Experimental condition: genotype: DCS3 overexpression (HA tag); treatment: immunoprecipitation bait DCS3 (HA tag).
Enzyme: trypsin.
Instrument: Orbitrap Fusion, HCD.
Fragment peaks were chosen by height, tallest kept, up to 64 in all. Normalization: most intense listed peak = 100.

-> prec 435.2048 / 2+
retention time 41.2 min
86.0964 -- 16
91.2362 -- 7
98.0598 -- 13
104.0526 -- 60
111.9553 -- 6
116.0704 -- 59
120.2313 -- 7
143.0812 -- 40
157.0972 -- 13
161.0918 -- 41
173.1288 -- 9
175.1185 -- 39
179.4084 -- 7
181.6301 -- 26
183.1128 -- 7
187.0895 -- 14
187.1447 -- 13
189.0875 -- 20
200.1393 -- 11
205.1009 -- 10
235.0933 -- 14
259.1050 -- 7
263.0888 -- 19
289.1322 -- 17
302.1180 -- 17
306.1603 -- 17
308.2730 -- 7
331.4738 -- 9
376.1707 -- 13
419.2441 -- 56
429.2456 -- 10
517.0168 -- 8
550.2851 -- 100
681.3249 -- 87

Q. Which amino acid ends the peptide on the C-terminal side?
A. The residue is arginine (R).

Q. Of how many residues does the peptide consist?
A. Peptide length = 7 residues.

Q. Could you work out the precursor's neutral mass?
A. Neutral mass = 2 × (m/z − 1.00728) = 868.395 Da.

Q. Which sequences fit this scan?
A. STMMIMR
Estimated probability: 0.99

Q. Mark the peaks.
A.
mz,ion
550.29,y4
681.32,y5
104.05,imm. M
419.24,y3
161.09,a2
175.12,y1
189.09,b2
263.09,MM internal
289.13,y2-17
302.12,b3-18
306.16,y2
86.10,imm. L/I
235.09,MM-28 internal
376.17,MMI internal

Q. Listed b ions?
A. b2.